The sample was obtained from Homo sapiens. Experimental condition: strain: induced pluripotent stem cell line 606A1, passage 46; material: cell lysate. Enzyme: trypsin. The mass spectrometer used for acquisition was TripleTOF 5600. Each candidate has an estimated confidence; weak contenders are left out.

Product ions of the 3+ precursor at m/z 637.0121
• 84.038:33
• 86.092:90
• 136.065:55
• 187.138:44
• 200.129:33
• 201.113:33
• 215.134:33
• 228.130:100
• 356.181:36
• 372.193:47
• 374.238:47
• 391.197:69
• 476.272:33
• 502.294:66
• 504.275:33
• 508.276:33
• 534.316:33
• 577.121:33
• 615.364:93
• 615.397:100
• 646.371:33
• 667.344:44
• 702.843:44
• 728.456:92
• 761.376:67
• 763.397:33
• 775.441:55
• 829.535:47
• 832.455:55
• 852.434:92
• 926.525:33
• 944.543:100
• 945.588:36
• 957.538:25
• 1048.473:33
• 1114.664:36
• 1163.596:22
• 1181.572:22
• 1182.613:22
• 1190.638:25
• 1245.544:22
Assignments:
  228.13 b2
  374.24 y3
  391.20 NIY internal
  502.29 y4
  504.28 b4
  667.34 b5
  728.46 y6
  832.46 y14-H2O^2
  852.43 b7
  926.53 y8-H2O
  944.54 y8
  1114.66 y10
  1163.60 b10-H2O
  1181.57 b10
Putative IDs:
  INIYYQGLDTILQNLK: very strong, 98%
Mods: none
Elemental formula: C88H141N21O26
Theoretical neutral mass: 1908.0357 Da
Matched intensity: 41%
Bonds covered: 9 of 15
Source protein: Zinc finger MYM-type protein 1 (ZMYM1, Q5SVZ6)